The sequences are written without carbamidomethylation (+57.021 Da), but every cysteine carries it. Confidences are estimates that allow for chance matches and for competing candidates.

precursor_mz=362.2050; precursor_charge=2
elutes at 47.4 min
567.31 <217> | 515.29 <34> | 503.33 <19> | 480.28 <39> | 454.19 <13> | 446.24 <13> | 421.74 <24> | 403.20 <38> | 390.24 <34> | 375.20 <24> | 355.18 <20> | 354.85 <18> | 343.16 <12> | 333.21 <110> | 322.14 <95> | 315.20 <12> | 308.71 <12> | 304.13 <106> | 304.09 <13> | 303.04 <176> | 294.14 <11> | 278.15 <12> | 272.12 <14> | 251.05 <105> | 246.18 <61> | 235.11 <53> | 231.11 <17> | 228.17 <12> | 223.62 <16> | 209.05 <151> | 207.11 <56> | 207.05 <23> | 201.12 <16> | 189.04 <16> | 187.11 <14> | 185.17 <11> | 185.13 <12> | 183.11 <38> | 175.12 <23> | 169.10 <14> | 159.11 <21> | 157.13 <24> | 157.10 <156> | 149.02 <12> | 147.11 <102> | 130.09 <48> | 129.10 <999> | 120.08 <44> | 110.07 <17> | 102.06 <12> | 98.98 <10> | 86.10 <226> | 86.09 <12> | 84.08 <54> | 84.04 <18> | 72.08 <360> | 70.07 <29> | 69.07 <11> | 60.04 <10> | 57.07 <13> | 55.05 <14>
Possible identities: {"GVSFSVK": 0.99}
Calculated monoisotopic mass: 722.3963 Da; Error: -1.2 ppm; Matched intensity: 66%; Bonds covered: 5 of 6; Protein match: Nod factor export ATP-binding protein I (BATR1942_00940, A0ABM5LTR4); Observed mass: 722.395 Da; Order not fixed by the main ion series: G1-V2
Fragment matches: 147.11 y1, 246.18 y2, 333.21 y3, 480.28 y4, 567.31 y5, 157.10 b2, 130.09 y1-NH3, 228.17 y2-H2O, 315.20 y3-H2O, 129.10 a2, 159.11 internal VS-CO, 169.10 internal VS-H2O, 187.11 internal VS, 207.11 internal SF-CO, 235.11 internal SF, 304.13 internal SFS-H2O, 322.14 internal SFS, 60.04 immonium S, 72.08 immonium V, 84.08 immonium K-NH3, 120.08 immonium F

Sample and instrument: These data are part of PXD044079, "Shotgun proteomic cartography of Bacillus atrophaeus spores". Biological source: Bacillus atrophaeus ATCC 9372. Sample conditions: strain: ATCC 9372; material: spores; extract: SDS-PAGE single band, trypsin digest. Protein digestion was performed with trypsin. Mass spectrometer: Q Exactive HF.